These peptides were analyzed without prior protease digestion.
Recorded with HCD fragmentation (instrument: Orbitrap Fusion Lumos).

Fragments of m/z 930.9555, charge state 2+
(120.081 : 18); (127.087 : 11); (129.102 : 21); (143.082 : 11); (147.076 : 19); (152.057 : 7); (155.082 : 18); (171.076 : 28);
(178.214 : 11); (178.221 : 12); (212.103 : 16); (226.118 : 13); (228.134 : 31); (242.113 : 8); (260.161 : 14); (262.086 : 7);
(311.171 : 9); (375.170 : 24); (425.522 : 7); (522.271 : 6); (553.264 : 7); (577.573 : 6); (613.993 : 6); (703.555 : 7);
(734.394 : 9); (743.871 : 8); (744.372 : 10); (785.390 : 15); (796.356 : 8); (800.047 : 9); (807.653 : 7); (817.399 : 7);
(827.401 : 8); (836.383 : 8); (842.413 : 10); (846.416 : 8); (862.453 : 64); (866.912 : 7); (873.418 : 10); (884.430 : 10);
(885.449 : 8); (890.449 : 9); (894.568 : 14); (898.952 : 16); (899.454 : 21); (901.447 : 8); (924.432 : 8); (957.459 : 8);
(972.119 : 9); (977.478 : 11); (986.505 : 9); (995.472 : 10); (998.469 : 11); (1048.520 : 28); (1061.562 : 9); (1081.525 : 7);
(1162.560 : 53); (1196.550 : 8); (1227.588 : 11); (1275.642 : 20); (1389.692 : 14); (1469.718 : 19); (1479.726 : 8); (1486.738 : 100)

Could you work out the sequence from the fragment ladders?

Neutral mass 1859.896 Da (precursor m/z 930.9555, 2+).

y series read C-terminus first; origin at water plus a proton (19.018):
y1 147.076: +128.058 = Q
y2 260.161: +113.085 = L/I
y 734.394: +474.233 = unidentified residues
y 862.453: +128.059 = Q
y 977.478: +115.025 = D
y 1048.520: +71.042 = A
y 1162.560: +114.040 = N
y 1275.642: +113.082 = L/I
y 1389.692: +114.050 = N
y 1486.738: +97.046 = P
What remains between the final y ion and the whole peptide (MH+)? 374.17 = unidentified residues

In the b series, reading runs from the N-terminus and begins at a proton (1.007):
b2 228.134: +227.127 = a gap, perhaps A + R, or L/I + N, or Q + V
b3 375.170: +147.036 = M(+15.99)
b 884.430: +509.260 = unidentified residues

From these steps alone: {227.127}M[+15.9949]PNLNADQ{474.233}LQ. L stands for leucine or isoleucine, which have the same mass.

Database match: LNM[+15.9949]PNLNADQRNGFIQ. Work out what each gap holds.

- LN: calculated 227.127, observed 227.127
- RNGF: calculated 474.234, observed 474.233
Calculated mass 1859.895 Da; observed 1859.896 Da.

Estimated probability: 99%
What each peak is:
mz,ion
120.081,F immonium
147.076,y1
212.103,internal PN
228.134,b2
260.161,y2
262.086,internal NM[+15.9949]
311.171,b3-CH4SO
375.170,b3
522.271,b5-CH4SO
734.394,y6
743.871,y13^2
744.372,y13^2+i
862.453,y7
884.430,b8
898.952,precursor-CH4SO^2
899.454,precursor-CH4SO^2+i
977.478,y8
1048.520,y9
1162.560,y10
1275.642,y11
1389.692,y12
1469.718,y13-NH3
1486.738,y13